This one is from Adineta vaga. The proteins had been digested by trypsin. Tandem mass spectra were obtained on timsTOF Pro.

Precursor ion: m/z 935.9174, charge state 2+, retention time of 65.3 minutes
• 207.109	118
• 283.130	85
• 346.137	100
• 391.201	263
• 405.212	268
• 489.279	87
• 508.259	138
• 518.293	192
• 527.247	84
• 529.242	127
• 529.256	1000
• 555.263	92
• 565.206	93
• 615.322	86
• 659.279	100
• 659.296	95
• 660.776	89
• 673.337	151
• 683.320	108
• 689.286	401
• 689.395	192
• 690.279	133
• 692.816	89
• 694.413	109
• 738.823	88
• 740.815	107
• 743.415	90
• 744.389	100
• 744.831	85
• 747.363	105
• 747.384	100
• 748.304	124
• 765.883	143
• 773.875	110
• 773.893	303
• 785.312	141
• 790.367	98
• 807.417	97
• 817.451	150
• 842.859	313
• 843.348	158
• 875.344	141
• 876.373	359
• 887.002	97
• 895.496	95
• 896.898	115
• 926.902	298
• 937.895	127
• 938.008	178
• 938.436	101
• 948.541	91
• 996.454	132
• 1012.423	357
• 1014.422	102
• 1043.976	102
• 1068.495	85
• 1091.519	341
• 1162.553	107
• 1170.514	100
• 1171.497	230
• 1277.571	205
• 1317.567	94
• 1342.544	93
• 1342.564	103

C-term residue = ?
Arginine (R)

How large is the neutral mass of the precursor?
1869.820 Da, obtained as 2 × (m/z − 1.00728).

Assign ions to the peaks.
391.201 [b4], 529.256 [y4], 659.279 [y10^2+], 683.320 [b6-H2O], 689.286 [y5], 740.815 [y11^2+], 842.859 [y13^2+], 926.902 [precursor-H2O^2+], 996.454 [b9], 1012.423 [y7], 1317.567 [y10], 1342.564 [b11]

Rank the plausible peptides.
SVGFYFSAHWC[Carbamidomethyl]PPC[Carbamidomethyl]R
Est. probability: 0.99

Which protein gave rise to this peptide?
protein-disulfide reductase (OKA104_LOCUS9944, A0A818RV73, Adineta steineri), residues 253 to 267 (other genes whose proteins hold it: 2).